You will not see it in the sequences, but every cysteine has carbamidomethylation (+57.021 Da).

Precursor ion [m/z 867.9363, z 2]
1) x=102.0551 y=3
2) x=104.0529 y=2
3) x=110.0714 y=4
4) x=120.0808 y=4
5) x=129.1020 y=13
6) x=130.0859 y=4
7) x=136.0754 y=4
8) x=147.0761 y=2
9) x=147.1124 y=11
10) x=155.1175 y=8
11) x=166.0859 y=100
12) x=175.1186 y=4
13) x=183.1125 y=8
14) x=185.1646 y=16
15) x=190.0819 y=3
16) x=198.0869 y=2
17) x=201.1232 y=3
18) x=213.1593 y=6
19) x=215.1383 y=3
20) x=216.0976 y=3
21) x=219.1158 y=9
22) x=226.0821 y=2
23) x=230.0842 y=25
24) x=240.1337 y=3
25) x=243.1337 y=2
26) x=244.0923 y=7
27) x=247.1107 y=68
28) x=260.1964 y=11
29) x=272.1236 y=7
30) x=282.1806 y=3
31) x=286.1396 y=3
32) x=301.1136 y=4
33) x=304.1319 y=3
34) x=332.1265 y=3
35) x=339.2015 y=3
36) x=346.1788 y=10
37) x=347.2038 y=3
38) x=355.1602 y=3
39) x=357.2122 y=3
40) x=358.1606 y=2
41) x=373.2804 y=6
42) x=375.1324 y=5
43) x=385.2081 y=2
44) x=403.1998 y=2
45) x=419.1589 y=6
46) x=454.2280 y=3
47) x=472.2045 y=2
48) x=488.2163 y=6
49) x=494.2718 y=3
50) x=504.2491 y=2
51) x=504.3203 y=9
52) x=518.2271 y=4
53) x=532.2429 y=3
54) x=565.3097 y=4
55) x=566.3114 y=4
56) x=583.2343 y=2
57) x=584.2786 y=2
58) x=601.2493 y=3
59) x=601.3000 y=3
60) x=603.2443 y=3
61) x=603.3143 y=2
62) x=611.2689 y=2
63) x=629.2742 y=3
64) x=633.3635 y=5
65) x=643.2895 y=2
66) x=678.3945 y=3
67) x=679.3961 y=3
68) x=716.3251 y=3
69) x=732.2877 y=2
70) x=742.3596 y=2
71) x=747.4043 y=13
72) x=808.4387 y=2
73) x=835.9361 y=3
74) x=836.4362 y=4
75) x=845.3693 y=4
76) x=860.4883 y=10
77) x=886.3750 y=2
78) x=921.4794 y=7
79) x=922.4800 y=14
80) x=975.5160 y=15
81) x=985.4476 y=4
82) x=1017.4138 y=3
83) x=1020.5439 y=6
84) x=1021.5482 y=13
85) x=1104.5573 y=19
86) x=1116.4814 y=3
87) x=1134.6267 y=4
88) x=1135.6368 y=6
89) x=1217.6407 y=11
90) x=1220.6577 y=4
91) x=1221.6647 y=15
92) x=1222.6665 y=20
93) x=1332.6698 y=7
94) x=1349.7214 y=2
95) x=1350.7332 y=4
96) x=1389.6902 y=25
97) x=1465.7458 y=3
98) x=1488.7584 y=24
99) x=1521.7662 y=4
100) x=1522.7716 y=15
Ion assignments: 247.1107 = b2+, 1389.6902 = y12+, 1488.7584 = y13+, 1104.5573 = y9+, 975.5160 = y8+, 747.4043 = y6+, 129.1020 = y1-H2O+, 260.1964 = y2+, 1217.6407 = y10+, 147.1124 = y1+, 346.1788 = b3+, 860.4883 = y7+, 219.1158 = a2+, 504.3203 = y4+, 183.1125 = b2-CH4SO+, 272.1236 = internal VGD, 1332.6698 = y11+, 373.2804 = y3+, 419.1589 = internal M(+15.99)VGD, 488.2163 = internal INEM, 633.3635 = y5+, 375.1324 = internal NEM, 130.0859 = y1-NH3+, 836.4362 = precursor-CH4SO++ iso1, 518.2271 = b5+, 304.1319 = internal M(+15.99)VG, 835.9361 = precursor-CH4SO++, 454.2280 = b5-CH4SO+, 282.1806 = b3-CH4SO+, 102.0551 = imm E, 339.2015 = b4-CH4SO+, 286.1396 = internal GDL, 385.2081 = internal VGDL, 104.0529 = imm M, 358.1606 = internal DLE, 403.1998 = b4+, 472.2045 = internal EDIN
Likeliest peptide: VM(+15.99)VGDLEDINEMIIK - 0.99
Formula: C74H127N17O26S2; Error: +0.1 ppm; Matched intensity: 46%; Cleavages seen: 13 of 14; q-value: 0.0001; Organism: Homo sapiens; Measured neutral mass: 1733.858 Da; Residues the ladder does not order: V1-M2

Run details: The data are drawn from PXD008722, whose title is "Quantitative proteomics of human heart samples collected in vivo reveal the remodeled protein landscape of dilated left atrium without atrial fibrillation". The sample originates from Homo sapiens. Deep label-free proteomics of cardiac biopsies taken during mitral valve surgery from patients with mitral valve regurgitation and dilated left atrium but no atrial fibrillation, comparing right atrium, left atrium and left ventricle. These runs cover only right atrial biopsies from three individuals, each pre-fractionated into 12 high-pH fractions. Protein digestion was performed with trypsin. MS2 spectra: HCD, acquired on Q Exactive.